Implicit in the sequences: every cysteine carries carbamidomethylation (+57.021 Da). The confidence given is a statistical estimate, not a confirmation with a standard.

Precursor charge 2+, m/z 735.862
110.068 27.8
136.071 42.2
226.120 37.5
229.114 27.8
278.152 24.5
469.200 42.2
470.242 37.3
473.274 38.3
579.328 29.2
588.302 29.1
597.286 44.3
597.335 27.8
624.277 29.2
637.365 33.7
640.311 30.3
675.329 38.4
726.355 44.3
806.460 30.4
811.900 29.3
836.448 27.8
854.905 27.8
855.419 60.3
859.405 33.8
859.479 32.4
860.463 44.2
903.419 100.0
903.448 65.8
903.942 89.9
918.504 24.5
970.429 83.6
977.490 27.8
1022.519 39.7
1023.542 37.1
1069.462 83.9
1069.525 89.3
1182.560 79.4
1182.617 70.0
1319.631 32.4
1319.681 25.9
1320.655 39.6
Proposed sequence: GPADAGVVGGQSWNR (prob. 0.90)
Mods: none | Matched intensity: 13% | Backbone bonds with an ion: 4 of 14 | Protein match: IQ domain-containing protein N (IQCN, Q9H0B3) | Location: 873-887 | Organism: Homo sapiens | Neutral mass: 1469.709 Da | Order not fixed by the main ion series: G1-A3, D4-G6, V8-W13, N14-R15
Interpreted peaks: y8 (903.448), b3 (226.120), b6 (469.200), b13 (1182.560)

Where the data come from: The sample material stems from Homo sapiens. Sample conditions: material: induced pluripotent stem cells; strain: 32R1-P32. Protease used: trypsin. What were the spectra measured on? TripleTOF 5600.